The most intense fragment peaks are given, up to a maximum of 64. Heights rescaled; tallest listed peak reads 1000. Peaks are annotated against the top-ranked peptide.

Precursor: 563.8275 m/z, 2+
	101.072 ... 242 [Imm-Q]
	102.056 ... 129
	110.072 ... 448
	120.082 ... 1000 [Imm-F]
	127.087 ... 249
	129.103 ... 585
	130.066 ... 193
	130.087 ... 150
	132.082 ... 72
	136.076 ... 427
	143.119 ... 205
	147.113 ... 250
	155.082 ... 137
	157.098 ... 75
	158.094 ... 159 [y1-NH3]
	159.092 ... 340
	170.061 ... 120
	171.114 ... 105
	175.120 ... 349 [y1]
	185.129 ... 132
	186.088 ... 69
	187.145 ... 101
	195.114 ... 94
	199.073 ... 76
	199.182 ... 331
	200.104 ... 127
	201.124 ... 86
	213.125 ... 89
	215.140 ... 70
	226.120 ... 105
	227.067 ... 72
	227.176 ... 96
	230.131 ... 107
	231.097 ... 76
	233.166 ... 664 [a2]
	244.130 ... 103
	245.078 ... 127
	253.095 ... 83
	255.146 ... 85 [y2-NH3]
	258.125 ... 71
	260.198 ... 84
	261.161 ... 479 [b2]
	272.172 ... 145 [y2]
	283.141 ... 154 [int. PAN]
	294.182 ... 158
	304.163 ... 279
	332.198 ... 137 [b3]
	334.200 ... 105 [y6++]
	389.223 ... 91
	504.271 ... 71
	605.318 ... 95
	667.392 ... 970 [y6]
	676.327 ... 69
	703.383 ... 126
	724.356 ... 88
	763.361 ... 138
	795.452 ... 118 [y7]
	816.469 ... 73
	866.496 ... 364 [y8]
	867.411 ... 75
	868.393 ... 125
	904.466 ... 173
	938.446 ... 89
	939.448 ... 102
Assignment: FLAQPANIPR [almost certain, 98%]
Modified residues: none
Formula: C52H83N15O13
Precursor error: +9.7 ppm
Share of listed intensity explained: 40%
Cleavages seen: 5 of 9
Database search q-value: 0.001

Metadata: The origin of the sample is Candida albicans. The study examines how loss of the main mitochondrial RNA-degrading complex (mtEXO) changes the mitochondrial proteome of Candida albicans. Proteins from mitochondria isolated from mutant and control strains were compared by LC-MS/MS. Sample details: material: isolated mitochondria; extract: FASP trypsin digest. The protein sample was treated with trypsin for digestion. The instrument was LTQ Orbitrap Elite, and the fragmentation method was HCD.